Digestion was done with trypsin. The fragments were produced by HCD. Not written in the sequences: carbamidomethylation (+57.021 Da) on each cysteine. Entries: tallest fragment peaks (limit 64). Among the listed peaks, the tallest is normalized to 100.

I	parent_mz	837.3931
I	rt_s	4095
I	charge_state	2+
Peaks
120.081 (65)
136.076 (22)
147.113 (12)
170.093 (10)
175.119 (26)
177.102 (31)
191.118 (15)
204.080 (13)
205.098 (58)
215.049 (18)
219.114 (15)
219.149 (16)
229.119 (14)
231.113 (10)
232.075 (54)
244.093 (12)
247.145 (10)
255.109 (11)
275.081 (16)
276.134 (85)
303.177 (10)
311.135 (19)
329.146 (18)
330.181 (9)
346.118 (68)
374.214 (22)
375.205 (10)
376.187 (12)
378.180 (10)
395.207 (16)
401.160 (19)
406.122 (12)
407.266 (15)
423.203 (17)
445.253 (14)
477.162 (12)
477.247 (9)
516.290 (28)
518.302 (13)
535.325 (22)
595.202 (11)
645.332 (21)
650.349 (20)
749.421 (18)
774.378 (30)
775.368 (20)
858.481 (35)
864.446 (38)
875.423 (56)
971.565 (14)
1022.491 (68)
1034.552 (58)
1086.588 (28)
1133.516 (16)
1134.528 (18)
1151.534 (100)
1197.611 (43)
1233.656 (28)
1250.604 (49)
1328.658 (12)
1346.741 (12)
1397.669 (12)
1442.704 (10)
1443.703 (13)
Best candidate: ACNMYGIDVDQFLK (highly likely, 90%)
Modifications: only the fixed ones; Intensity explained: 33%; Bond coverage: 10 of 13; Neutral mass: 1672.772 Da; Residues whose order the peaks leave open: A1-C2, G6-I7, F12-L13
What each peak is: 147.113 = y1 | 407.266 = y3 | 535.325 = y4 | 650.349 = y5 | 749.421 = y6 | 864.446 = y7 | 1034.552 = y9 | 1197.611 = y10 | 1328.658 = y11 | 1442.704 = y12 | 232.075 = b2 | 346.118 = b3 | 477.162 = b4 | 518.302 = y4-NH3 | 204.080 = a2 | 406.122 = CNM internal | 120.081 = imm. F | 136.076 = imm. Y | 1443.703 = y12 M+1
Probably mixed in: EAQLFDIGTLNLANR (2+), giving 175.119 = y1 | 329.146 = b3 | 858.481 = y8 | 971.565 = y9 | 1086.588 = y10 | 1233.656 = y11 | 1346.741 = y12